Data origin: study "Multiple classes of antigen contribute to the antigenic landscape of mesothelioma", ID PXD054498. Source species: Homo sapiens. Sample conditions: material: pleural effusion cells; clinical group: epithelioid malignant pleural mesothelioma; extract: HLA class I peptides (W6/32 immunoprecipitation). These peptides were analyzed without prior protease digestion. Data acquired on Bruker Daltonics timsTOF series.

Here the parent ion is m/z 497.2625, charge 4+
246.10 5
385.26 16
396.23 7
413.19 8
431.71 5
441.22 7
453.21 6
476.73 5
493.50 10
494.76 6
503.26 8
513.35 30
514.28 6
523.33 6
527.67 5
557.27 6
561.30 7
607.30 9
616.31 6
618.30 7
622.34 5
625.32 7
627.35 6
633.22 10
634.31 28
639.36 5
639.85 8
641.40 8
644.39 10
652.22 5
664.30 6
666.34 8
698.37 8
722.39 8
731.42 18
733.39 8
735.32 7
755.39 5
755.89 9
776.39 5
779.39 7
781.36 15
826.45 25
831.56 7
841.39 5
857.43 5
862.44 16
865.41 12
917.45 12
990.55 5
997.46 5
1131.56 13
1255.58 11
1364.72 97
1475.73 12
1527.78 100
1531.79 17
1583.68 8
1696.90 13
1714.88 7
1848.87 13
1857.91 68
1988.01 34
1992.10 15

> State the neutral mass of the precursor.
1985.021 Da, found by subtracting 1.00728 from the m/z and multiplying the difference by 4.

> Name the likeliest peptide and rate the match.
KGSWYSMRKMSMKIRP [high, 99%]

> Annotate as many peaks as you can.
[(385.26, "y3"), (513.35, "y4"), (644.39, "y5"), (731.42, "y6"), (862.44, "y7"), (990.55, "y8"), (639.36, "y10++"), (1364.72, "y11"), (1527.78, "y12"), (857.43, "y13++"), (1857.91, "y15"), (1255.58, "b10"), (1714.88, "b14"), (627.35, "y5-NH3"), (755.39, "y12-H2O++"), (755.89, "y12-NH3++"), (441.22, "b4-H2O")]

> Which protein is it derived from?
Fibrinogen beta chain (FGB, P02675), residues 471 to 486.

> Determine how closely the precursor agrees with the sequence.
The calculated value is m/z 497.2613, and the resulting error is +2.4 ppm.

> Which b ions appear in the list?
b10 and b14.

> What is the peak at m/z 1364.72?
The peak at m/z 1364.72 comes from y11, that is, the last 11 residues (SMRKMSMKIRP), charge 1+.